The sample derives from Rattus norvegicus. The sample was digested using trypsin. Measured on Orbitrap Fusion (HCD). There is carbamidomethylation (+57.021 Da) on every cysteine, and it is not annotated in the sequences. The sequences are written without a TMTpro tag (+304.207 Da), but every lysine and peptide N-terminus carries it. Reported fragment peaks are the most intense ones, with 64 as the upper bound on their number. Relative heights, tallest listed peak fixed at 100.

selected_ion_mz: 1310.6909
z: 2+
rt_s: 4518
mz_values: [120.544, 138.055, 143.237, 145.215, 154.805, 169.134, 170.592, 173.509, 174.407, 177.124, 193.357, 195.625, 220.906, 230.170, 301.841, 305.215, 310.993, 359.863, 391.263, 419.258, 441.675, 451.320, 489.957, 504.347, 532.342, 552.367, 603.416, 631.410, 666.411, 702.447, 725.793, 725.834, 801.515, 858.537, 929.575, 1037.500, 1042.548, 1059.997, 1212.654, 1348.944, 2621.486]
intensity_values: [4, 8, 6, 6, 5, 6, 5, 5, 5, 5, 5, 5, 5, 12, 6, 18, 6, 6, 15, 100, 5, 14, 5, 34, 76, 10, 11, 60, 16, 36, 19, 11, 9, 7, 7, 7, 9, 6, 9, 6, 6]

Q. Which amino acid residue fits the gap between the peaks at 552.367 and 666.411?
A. Measured gap 114.044 versus residue mass 114.043: a match to asparagine (N).

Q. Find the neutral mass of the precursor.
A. Neutral mass: 2619.367 Da; formula: (m/z − 1.00728) × 2.

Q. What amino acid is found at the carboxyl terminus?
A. K = lysine.

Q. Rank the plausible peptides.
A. NIVAVGAGFCDGLGFGDNTK
Reliability: 0.99

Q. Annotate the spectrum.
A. whole tag = 305.215; a1 = 391.263; b1 = 419.258; y1 = 451.320; a2 = 504.347; b2 = 532.342; y2 = 552.367; a3 = 603.416; b3 = 631.410; y3 = 666.411; b4 = 702.447; b5 = 801.515; b6 = 858.537; b7 = 929.575; y7 = 1042.548; y9 = 1212.654

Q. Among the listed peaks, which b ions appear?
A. b1, b2, b3, b4, b5, b6 and b7.

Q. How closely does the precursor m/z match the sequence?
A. m/z (calc) = 1310.6879; error = +2.3 ppm.